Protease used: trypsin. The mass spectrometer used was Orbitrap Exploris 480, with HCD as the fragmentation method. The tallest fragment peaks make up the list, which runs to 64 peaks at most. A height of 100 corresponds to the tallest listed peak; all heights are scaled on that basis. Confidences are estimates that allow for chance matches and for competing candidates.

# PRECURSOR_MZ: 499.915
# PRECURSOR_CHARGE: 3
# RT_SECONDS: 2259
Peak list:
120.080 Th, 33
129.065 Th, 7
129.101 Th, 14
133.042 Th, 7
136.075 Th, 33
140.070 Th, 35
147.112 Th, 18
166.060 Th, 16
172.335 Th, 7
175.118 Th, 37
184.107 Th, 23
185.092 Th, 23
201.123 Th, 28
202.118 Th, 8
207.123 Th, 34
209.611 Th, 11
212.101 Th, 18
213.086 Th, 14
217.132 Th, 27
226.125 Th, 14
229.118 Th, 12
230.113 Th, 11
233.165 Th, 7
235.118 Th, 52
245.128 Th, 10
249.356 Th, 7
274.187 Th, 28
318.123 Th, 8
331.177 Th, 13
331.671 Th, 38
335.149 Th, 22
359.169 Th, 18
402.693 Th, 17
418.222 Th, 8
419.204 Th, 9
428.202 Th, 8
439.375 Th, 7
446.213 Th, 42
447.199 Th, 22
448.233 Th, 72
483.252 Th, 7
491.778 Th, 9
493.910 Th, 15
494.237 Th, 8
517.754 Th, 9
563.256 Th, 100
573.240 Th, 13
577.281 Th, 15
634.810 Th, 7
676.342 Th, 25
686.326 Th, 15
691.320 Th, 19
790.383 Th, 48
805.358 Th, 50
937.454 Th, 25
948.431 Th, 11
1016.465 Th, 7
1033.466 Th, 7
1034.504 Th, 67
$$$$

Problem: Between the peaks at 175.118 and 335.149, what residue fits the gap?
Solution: The residue mass of cysteine (C) with carbamidomethylation is 160.031, which matches the gap of 160.031.

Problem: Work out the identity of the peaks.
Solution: 175.118 = y1 +R | 335.149 = y2 +C[Carbamidomethyl] | 448.233 = y3 +L | 563.256 = y4 +D | 676.342 = y5 +I | 790.383 = y6 +N | 937.454 = y7 +F | 1034.504 = y8 +P | 517.754 = y8^2+ | 634.810 = y10^2+ +PH | 230.113 = b2 +QT | 318.123 = y2-17 | 577.281 = y9-18^2+ | 212.101 = b2-18 | 213.086 = b2-17 | 446.213 = b4-18 | 447.199 = b4-17 | 691.320 = b6-17 | 805.358 = b7-17 | 402.693 = b7-18^2+ | 1033.466 = b9-17 | 202.118 = a2 | 493.910 = prec-18^3+ | 494.237 = prec-17^3+ | 201.123 = int ID-28 | 207.123 = int PH-28 | 217.132 = int PF-28 | 229.118 = int ID | 235.118 = int PH | 245.128 = int PF | 359.169 = int PFN | 120.080 = immonium F | 133.042 = immonium C(cam)

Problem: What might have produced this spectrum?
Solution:
1) QTPHPFNIDLC[Carbamidomethyl]R, 99%